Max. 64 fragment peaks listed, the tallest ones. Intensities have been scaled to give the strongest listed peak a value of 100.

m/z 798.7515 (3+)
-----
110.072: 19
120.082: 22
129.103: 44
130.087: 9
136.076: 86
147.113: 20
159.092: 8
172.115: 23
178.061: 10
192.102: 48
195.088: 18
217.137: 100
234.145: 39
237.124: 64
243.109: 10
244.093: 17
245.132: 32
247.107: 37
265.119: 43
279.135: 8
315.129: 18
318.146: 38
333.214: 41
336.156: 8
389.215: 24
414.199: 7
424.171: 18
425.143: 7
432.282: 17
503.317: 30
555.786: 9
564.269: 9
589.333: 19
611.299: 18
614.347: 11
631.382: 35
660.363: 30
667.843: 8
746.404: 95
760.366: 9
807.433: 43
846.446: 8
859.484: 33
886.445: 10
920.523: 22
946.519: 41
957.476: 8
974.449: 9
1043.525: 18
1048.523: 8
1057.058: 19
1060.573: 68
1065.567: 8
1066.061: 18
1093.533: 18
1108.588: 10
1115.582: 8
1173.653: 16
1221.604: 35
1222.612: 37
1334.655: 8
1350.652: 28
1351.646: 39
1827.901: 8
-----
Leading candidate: YTALDKWTNQLNSLN(+0.98)QAVVSK (strong, 95%)
PTMs: deamidation on N15; Molecular formula: C106H168N28O35; Monoisotopic mass: 2393.2227 Da; Precursor mass error: +4.2 ppm; Explained intensity: 63%; Bonds covered: 15 of 20; Protein: COP9 signalosome complex subunit 2 (COPS2, P61201); Location: 421-441; Protein's organism: Homo sapiens; Residues whose order the peaks leave open: Y1-T2, L4-D5, K6-N9
Marked peaks: 746.40 (y7), 136.08 (immonium Y), 1060.57 (y10), 237.12 (a2), 129.10 (y1-H2O), 265.12 (b2), 333.21 (y3), 946.52 (y9), 234.15 (y2), 318.15 (b3-H2O), 247.11 (b2-H2O), 1222.61 (b10 13C), 1221.60 (b10), 631.38 (y6), 859.48 (y8), 503.32 (y5), 147.11 (y1), 1057.06 (y19-NH3²⁺), 1093.53 (b9), 1043.53 (y10-NH3), 611.30 (b10²⁺), 1066.06 (y19²⁺ 13C), 315.13 (int(N(+0.98)QA)), 244.09 (int(N(+0.98)Q)), 432.28 (y4), 1173.65 (y11), 614.35 (y6-NH3), 243.11 (int(NQ)), 564.27 (b5), 130.09 (y1-NH3), 336.16 (b3), 667.84 (b11²⁺), 1065.57 (y19²⁺), 159.09 (immonium W), 414.20 (int(N(+0.98)QAV))

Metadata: Species of origin: Homo sapiens. Protease for the digest: trypsin. Fragmentation was done with HCD.